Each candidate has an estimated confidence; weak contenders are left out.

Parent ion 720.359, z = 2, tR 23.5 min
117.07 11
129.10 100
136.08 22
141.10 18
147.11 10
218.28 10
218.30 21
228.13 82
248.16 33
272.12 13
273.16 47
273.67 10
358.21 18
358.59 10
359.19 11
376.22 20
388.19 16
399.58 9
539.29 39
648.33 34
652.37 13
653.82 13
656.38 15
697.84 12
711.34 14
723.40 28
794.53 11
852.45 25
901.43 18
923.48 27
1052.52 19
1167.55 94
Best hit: [Carbamidomethyl]-SKDEAEALYQTK (leaning, 75%); SK[Carbamidomethyl]DEAEALYQTK (doubtful, 10%)
These differ only in where the modification sits.
Source protein: Keratin, type II cytoskeletal 1b (KRT77, Q7Z794)
Position in protein: 349-360
Annotated peaks (top candidate):
117.07 a1
129.10 y1-H2O
136.08 imm. Y
147.11 y1
248.16 y2
272.12 internal-AEA
273.16 b2
358.21 y3-H2O
359.19 y3-NH3
376.22 y3
388.19 b3
539.29 y4
648.33 y11^2
652.37 y5
723.40 y6
852.45 y7
901.43 b8
923.48 y8
1052.52 y9
1167.55 y10

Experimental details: The biological material was derived from Homo sapiens. Proteolytic enzyme: trypsin. Spectra were acquired by HCD fragmentation; the instrument was Q Exactive.